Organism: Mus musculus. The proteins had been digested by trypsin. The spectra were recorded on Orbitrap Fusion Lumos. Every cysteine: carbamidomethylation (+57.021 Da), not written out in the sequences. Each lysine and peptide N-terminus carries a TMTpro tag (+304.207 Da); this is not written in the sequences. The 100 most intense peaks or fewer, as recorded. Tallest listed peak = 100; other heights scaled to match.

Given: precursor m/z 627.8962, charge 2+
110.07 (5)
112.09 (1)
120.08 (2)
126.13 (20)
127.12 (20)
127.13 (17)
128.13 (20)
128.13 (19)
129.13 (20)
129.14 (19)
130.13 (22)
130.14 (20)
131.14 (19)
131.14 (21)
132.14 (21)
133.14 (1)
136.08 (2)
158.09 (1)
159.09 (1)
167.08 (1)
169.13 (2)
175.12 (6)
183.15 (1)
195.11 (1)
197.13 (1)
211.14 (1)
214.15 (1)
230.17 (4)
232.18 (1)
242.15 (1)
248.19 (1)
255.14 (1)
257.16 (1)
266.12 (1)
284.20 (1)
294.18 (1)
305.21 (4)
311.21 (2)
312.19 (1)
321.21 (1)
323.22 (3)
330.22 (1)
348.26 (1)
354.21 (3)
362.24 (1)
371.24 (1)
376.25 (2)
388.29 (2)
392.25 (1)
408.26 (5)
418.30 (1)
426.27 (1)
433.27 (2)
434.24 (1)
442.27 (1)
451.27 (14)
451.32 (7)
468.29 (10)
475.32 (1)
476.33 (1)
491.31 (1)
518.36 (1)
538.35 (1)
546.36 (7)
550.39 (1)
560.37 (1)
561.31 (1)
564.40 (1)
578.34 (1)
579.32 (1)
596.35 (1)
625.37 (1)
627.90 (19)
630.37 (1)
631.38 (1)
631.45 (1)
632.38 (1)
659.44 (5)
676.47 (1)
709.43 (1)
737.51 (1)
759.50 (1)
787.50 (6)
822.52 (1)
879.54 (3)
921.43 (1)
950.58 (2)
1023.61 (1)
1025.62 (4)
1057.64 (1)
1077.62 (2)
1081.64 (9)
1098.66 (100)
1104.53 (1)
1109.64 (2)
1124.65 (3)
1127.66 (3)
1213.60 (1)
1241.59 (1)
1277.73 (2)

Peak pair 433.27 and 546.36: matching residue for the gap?
Gap 113.09: leucine or isoleucine (L/I), residue mass 113.08.

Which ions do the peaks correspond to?
y1 175.12, y3 371.24, y4 468.29, y5 596.35, y6 709.43, y7 822.52, y8 879.54, b1 376.25, b2 433.27, b3 546.36, b4 659.44, b5 787.50, y1-NH3 158.09, y2-NH3 257.16, y3-NH3 354.21, y4-NH3 451.27, y5-NH3 579.32, a1 348.26, a3 518.36, a4 631.45, a5 759.50, precursor 2+ 627.90, int. GLL 284.20, int. PPV 294.18, Imm-R-NH3 112.09, whole tag 305.21, reporter 126.13, reporter 127.12, reporter 127.13, reporter 128.13, reporter 128.13, reporter 129.13, reporter 129.14, reporter 130.13, reporter 130.14, reporter 131.14, reporter 131.14, reporter 132.14, reporter 133.14

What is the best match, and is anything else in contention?
AGLLQPPVR
Match confidence: 0.99
Next best: -

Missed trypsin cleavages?
No missed sites.

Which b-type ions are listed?
b1, b2, b3, b4 and b5.

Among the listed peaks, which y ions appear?
y1, y3, y4, y5, y6, y7 and y8.

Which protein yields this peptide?
Cell division cycle and apoptosis regulator protein 1 (Ccar1, Q8CH18), residues 273 to 281.